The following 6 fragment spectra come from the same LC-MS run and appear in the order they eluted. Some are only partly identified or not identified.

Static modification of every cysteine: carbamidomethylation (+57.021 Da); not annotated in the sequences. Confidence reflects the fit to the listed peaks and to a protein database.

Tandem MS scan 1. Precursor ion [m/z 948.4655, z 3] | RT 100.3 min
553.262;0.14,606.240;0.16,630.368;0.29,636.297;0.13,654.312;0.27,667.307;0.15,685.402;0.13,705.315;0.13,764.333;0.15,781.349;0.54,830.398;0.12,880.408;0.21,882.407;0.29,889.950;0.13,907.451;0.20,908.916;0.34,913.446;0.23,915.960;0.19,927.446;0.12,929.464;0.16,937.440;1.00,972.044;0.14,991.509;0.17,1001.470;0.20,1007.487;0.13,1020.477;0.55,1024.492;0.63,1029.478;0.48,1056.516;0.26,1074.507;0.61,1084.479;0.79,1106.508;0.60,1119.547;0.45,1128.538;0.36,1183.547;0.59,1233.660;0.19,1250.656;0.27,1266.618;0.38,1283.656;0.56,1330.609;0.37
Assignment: KVIMSAPPKDDTPMFVM[Oxidation]GVNNDQYK picked at isotope +2 [fairly confident]
Molecular formula: C124H197N31O39S3 | Matched intensity: 60% | Measured neutral mass: 2842.375 Da (M+2 peak)
Fragment annotation:
- 553.262: y4
- 630.368: b6
- 654.312: int PPKDDT
- 667.307: y5
- 764.333: y6-NH3
- 781.349: y6
- 880.408: y7
- 937.440: y8
- 1020.477: y9-CH4SO
- 1074.507: y19-CH4SO++
- 1084.479: y9
- 1106.508: y19++
- 1119.547: y10-CH4SO
- 1183.547: y10
- 1266.618: b23++
- 1283.656: b12
- 1330.609: y11

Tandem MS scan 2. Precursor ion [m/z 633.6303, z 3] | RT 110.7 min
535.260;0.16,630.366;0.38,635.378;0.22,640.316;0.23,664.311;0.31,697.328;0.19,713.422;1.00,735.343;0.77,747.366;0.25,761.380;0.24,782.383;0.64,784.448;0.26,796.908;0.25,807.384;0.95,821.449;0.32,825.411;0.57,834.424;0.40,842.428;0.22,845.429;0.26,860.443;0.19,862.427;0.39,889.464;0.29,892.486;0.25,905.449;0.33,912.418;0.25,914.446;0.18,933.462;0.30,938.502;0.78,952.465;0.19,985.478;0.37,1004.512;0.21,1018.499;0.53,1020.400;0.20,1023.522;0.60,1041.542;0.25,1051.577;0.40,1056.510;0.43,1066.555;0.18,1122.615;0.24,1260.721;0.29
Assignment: AVCM[Oxidation]LSNTTAVAEAW[Dioxidation]AR [doubtful]
Measured neutral mass: 1897.869 Da
Fragment annotation:
- 535.260: y4
- 664.311: y5
- 735.343: y6
- 834.424: y7
- 905.449: y8

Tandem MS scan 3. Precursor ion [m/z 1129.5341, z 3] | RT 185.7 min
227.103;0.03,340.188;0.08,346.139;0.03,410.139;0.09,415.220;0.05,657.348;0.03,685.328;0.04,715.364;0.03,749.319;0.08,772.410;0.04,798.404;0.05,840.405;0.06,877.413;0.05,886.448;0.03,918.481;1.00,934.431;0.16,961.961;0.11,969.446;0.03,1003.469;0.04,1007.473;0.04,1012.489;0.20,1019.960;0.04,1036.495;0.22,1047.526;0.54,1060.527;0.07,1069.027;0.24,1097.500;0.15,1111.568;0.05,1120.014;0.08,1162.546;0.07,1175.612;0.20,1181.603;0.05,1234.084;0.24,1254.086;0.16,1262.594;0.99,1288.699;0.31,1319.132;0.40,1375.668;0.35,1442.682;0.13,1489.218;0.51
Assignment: DFM[Oxidation]PELIGGSADLTGSNCTDLKEPSFQVANR picked at isotope +1 [fairly confident]
Molecular formula: C143H225N39O52S2 | Matched intensity: 73% | Measured neutral mass: 3385.580 Da (M+1 peak)
Fragment annotation:
- 227.103: int PE
- 340.188: int PEL
- 346.139: b3-CH4SO
- 410.139: b3
- 749.319: b6
- 798.404: b7-CH4SO
- 918.481: y8
- 961.961: y17++
- 1003.469: y18-H2O++
- 1012.489: y18++
- 1047.526: y9
- 1069.027: y19++
- 1175.612: y10
- 1234.084: y23++
- 1254.086: y24-NH3++
- 1262.594: y24++
- 1288.699: y11
- 1319.132: y25++
- 1375.668: y26++

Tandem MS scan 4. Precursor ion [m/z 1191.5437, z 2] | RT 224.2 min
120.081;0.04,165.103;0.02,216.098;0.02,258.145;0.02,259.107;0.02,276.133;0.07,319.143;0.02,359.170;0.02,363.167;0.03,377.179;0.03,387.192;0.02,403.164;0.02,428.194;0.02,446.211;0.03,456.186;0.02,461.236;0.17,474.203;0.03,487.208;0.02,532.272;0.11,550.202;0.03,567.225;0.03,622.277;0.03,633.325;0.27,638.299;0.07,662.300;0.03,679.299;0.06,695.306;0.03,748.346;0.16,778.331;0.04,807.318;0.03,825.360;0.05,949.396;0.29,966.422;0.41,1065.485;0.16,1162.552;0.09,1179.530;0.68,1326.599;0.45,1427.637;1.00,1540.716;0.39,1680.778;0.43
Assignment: FQTNFGM[Oxidation]ITFNVW[Dioxidation]DTAGQEK [fairly confident]
Molecular formula: C106H152N26O35S | Precursor mass error: +4.0 ppm | Matched intensity: 91% | Measured neutral mass: 2381.073 Da
Fragment annotation:
- 120.081: Imm-F
- 216.098: int TN
- 258.145: y2-H2O
- 259.107: b2-NH3
- 276.133: b2
- 319.143: int NFG
- 359.170: b3-H2O
- 363.167: int TNF
- 377.179: b3
- 387.192: y3-NH3
- 461.236: y4
- 474.203: b4-NH3
- 532.272: y5
- 633.325: y6
- 638.299: b5
- 695.306: b6
- 748.346: y7
- 949.396: y8-NH3
- 966.422: y8
- 1065.485: y9
- 1179.530: y10
- 1326.599: y11
- 1427.637: y12
- 1540.716: y13
- 1680.778: y15-CH4SO

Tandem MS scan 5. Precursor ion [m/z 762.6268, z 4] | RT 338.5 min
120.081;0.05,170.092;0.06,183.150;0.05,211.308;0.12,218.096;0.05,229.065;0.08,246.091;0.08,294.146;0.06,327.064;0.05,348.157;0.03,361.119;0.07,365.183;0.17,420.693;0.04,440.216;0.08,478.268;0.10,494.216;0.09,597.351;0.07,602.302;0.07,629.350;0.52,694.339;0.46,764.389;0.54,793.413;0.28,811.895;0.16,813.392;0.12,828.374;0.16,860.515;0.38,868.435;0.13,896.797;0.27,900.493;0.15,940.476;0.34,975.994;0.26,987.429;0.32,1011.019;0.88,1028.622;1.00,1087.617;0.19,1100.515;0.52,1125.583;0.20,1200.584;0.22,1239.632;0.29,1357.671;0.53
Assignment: NMDPLNDNIATLLHQSSDKFVSELW[Dioxidation]K [tentative]
Measured neutral mass: 3046.478 Da
Fragment annotation:
- 120.081: Imm-F
- 218.096: a2
- 229.065: b2-NH3
- 246.091: b2
- 348.157: y2-NH3
- 361.119: b3
- 365.183: y2
- 440.216: int DPLN
- 478.268: y3
- 694.339: y5
- 793.413: y6
- 811.895: y13++
- 868.435: y14++
- 940.476: y7
- 1011.019: y17++
- 1357.671: y11

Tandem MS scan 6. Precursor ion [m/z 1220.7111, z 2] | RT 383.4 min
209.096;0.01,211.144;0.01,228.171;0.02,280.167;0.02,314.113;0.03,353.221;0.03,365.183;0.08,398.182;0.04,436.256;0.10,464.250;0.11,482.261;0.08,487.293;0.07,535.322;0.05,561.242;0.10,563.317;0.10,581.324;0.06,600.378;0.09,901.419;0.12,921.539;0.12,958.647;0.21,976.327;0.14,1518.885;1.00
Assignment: EPVGVVAGIVPWNYPLYLLVLK picked at isotope +1 [tentative]
Measured neutral mass: 2439.408 Da (M+1 peak)
Fragment annotation:
- 211.144: int PL
- 353.221: int PVGV
- 365.183: b4-H2O
- 398.182: int PWN
- 464.250: b5-H2O
- 482.261: b5
- 487.293: int PLYL
- 561.242: int PWNY
- 563.317: b6-H2O
- 581.324: b6
- 600.378: int PLYLL
- 921.539: b10
- 958.647: y8
- 1518.885: y12

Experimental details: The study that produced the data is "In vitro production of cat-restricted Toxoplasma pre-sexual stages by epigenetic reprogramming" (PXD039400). Organisms in this study: Homo sapiens and Toxoplasma gondii RH. Recorded for this sample: strain: RH AP2XII-1 mAID / AP2XI-2 mAID; material: infected human foreskin fibroblast cells; genotype: AP2XII-1 and AP2XI-2 conditional double knockdown (auxin-inducible degron); treatment: indole-3-acetic acid (AP2 depletion); time: 48 h; medium: DMEM with 10% fetal bovine serum. Cleavage enzyme: trypsin. The measurements were made on Q Exactive HF.